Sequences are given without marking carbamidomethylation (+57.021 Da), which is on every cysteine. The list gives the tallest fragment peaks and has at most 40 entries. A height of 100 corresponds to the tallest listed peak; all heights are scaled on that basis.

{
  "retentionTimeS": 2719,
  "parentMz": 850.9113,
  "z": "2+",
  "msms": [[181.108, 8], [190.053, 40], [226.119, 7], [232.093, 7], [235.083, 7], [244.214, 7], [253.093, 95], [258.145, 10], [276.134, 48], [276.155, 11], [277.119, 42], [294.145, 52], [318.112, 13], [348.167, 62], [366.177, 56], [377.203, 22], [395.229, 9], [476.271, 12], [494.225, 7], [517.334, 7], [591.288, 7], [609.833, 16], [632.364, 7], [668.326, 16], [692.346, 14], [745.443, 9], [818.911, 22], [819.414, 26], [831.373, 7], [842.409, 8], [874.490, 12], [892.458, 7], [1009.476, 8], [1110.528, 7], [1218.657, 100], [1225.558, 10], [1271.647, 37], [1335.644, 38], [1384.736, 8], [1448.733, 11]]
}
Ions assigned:
- y2 +EK, 276.155
- y3 +T, 377.203
- y4 +V, 476.271
- y6 +SE, 692.346
- y8 +SI, 892.458
- y10 +AM(ox), 1110.528
- y12 +PQ, 1335.644
- y12^2, 668.326
- y13 +L, 1448.733
- b2 +HD, 253.093
- b3 +L, 366.177
- b5 +PQ, 591.288
- b9, 1009.476
- b11 +SE, 1225.558
- y2-H2O, 258.145
- y12-CH4SO, 1271.647
- y13-CH4SO, 1384.736
- b2-H2O, 235.083
- b3-H2O, 348.167
- prec-CH4SO^2, 818.911
- internal PQ, 226.119
- prec-CH4SO^2 iso1, 819.414
ID: HDLPQAM(ox)SISEVTEK [confident]
Theoretical neutral mass: 1699.8087 Da
Error: -0.4 ppm
Bond coverage: 8 of 14
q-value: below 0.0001
Species: Entamoeba histolytica
Measured neutral mass: 1699.808 Da
Order taken from the database: H1-D2, P4-Q5, A6-M7, S8-I9, S10-E11, E14-K15

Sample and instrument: The sample was sourced from Entamoeba histolytica HM-1:IMSS. Conditions of this sample: strain: HM-1:IMSS; material: trophozoites; genotype: empty vector (pEhEx-HA mock); treatment: DSP crosslinking; medium: BIS medium; extract: anti-HA co-immunoprecipitation eluate. Protein cleavage by trypsin. MS instrument: Orbitrap Fusion Lumos.